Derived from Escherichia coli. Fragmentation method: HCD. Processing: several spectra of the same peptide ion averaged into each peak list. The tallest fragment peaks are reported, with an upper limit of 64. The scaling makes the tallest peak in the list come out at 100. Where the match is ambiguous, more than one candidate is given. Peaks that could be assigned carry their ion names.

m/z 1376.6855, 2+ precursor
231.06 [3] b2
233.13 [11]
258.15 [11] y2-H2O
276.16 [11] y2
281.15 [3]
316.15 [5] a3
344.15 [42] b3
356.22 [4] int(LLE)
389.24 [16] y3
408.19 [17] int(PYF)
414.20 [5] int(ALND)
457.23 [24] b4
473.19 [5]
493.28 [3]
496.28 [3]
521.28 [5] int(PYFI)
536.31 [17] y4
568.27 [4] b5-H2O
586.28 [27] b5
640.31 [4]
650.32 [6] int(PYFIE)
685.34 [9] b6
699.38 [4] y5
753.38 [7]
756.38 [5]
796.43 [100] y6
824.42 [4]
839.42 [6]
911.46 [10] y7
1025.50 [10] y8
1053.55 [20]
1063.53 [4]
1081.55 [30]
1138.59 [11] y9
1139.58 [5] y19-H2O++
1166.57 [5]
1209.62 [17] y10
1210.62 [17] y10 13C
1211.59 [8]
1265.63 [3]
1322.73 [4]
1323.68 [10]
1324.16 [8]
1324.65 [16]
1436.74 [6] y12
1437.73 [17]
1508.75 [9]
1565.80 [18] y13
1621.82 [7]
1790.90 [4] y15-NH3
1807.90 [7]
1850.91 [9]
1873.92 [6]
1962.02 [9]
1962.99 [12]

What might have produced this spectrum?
{"DDLLEVA(+42.05)M(+15.99)ELENIALNDPYFIEK": 0.99}

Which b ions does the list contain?
b2, b3, b4, b5 and b6.

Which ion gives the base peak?
The peak at m/z 796.43 belongs to y6, i.e. the last 6 residues (PYFIEK), charge 1+.

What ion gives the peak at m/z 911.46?
What appears at m/z 911.46 is y7, namely the last 7 residues (DPYFIEK), charge 1+.